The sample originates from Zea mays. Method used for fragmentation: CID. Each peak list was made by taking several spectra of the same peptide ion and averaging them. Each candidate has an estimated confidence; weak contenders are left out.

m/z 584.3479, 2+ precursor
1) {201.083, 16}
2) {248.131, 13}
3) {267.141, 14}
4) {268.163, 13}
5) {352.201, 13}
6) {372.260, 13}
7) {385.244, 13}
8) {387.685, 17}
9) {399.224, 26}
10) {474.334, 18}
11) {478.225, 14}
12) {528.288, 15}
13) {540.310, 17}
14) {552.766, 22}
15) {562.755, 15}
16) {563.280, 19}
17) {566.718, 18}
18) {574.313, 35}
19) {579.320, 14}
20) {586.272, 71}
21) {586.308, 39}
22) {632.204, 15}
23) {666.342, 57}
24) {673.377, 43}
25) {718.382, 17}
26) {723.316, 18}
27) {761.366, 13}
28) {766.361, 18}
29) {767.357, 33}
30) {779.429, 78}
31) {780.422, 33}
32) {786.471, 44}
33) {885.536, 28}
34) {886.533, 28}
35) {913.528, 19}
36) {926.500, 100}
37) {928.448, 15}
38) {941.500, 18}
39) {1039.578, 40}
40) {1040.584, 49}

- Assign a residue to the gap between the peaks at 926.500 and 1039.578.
  Taking the difference yields 113.078, in agreement with leucine or isoleucine (L/I), residue mass 113.084.

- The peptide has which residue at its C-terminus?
  R, arginine.

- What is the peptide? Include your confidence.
  * KLFLSYIQR: 99%

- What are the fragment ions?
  [(399.224, "y3-NH3"), (579.320, "y4"), (666.342, "y5"), (779.429, "y6"), (780.422, "y6 isotope"), (926.500, "y7"), (1039.578, "y8"), (1040.584, "y8 isotope")]

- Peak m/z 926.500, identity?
  m/z 926.500: y7, the last 7 residues (FLSYIQR), charge 1+.

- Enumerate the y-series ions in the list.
  y4, y5, y6, y7 and y8.

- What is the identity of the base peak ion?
  Ion: y7. m/z: 926.500. Corresponds to the last 7 residues (FLSYIQR), charge 1+.